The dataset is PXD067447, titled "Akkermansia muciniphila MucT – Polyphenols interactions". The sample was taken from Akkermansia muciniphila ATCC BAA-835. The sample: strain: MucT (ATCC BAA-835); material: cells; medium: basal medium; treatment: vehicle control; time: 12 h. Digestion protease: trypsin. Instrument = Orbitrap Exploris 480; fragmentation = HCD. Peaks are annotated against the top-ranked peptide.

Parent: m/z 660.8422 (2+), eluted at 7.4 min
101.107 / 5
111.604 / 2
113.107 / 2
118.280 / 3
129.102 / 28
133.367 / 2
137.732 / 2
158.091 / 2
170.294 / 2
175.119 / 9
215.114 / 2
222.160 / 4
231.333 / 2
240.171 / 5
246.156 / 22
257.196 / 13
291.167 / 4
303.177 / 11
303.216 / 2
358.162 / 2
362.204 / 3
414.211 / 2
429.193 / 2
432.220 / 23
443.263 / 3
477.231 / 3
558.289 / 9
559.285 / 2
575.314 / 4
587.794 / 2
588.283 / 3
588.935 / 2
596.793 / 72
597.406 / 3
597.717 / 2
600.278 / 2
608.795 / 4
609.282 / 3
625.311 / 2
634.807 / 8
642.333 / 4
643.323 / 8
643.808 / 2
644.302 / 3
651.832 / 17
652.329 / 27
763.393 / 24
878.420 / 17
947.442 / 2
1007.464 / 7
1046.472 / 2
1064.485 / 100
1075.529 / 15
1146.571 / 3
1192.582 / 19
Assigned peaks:
m/z 175.119: y1
m/z 246.156: y2
m/z 575.314: y5
m/z 763.393: y7
m/z 878.420: y8
m/z 1007.464: y9
m/z 1064.485: y10
m/z 1192.582: y11
m/z 596.793: y11^2
m/z 257.196: b2
m/z 443.263: b4
m/z 558.289: b5
m/z 1075.529: b10
m/z 1146.571: b11
m/z 158.091: y1-NH3
m/z 1046.472: y10-H2O
m/z 587.794: y11-H2O^2
m/z 588.283: y11-NH3^2
m/z 240.171: b2-NH3
m/z 101.107: a1
m/z 651.832: precursor-H2O^2
m/z 652.329: precursor-NH3^2
Putative IDs:
#1 KKGEDTSSIEAR 99%
Mods: none
Monoisotopic mass: 1319.6681 Da
Intensity explained: 72%
Bonds covered: 8 of 11
Protein match: Serine--tRNA ligase (serS, B2UPP6)
Taxon: Akkermansia muciniphila